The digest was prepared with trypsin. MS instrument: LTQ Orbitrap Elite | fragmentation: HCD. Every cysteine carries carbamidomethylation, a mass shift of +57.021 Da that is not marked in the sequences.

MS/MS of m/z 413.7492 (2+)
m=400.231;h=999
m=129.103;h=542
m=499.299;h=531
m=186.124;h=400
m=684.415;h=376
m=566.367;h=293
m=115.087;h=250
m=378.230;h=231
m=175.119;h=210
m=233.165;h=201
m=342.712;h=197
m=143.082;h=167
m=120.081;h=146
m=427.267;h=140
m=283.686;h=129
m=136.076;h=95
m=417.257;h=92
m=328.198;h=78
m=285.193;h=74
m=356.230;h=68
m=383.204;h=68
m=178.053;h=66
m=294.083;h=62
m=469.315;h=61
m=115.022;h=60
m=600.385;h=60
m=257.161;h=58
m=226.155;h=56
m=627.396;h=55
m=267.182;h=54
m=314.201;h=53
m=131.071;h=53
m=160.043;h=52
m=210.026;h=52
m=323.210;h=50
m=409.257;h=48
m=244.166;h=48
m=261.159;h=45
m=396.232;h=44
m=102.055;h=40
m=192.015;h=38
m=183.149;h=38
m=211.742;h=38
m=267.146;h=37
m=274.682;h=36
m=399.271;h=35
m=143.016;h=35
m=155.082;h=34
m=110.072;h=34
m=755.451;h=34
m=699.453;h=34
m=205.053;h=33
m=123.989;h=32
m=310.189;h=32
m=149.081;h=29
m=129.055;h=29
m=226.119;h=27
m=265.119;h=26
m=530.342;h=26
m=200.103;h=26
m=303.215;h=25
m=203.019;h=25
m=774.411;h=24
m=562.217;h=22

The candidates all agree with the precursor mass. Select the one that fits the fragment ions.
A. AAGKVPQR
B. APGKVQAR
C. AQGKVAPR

Candidate A, AAGKVPQR. How many b and y ions match? 13 for A, 4 for B and 6 for C.

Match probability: 99%
Annotation:
115.087	a2
143.082	b2
175.119	y1
186.124	GK internal
200.103	b3
226.119	PQ internal
257.161	AGK internal
285.193	GKV internal
310.189	b4-H2O
314.201	y5²⁺
328.198	b4
342.712	y6²⁺
356.230	AGKV internal
378.230	y7²⁺
383.204	y3-NH3
399.271	a5
400.231	y3
409.257	b5-H2O
427.267	b5
499.299	y4
627.396	y5
684.415	y6
755.451	y7